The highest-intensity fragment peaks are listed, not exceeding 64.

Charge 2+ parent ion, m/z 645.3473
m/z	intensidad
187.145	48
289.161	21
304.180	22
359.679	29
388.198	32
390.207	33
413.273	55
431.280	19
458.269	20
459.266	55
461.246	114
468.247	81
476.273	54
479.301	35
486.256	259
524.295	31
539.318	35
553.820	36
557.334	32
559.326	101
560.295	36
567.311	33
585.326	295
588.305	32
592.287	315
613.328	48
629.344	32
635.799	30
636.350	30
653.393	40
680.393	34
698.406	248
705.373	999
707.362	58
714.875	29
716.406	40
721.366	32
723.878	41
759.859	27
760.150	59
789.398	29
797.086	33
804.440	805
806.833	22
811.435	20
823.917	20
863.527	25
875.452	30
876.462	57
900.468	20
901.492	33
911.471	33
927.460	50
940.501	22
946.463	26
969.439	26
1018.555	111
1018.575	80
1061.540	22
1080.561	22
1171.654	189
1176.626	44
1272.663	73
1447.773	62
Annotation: 289.161 is y2 +NR; 390.207 is y3 +T; 461.246 is y4 +A; 592.287 is y5 +M; 705.373 is y6 +I; 804.440 is y7 +V; 1018.575 is y8 +K[hydroxyisobutyryl]; 559.326 is y9++ +V; 486.256 is b4; 585.326 is b5 +V; 698.406 is b6 +I; 468.247 is b4-H2O; 567.311 is b5-H2O; 680.393 is b6-H2O; 811.435 is b7-H2O; 636.350 is p-H2O++; 413.273 is int(VK[hydroxyisobutyryl]V)
First choice: GDVK[hydroxyisobutyryl]VIMATNR (high)
PTMs: hydroxyisobutyrylation on K4; Theoretical neutral mass: 1288.6809 Da; Matched intensity: 65%; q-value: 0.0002; Protein's organism: Mus musculus; Observed mass: 1288.680 Da; Order not fixed by the main ion series: G1-D2, N10-R11

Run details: Organism of origin: Mus musculus. Experimental condition: material: kidney. Protease for the digest: trypsin. These spectra were measured on timsTOF Pro. Note that fragments of known charge are reported as if singly charged.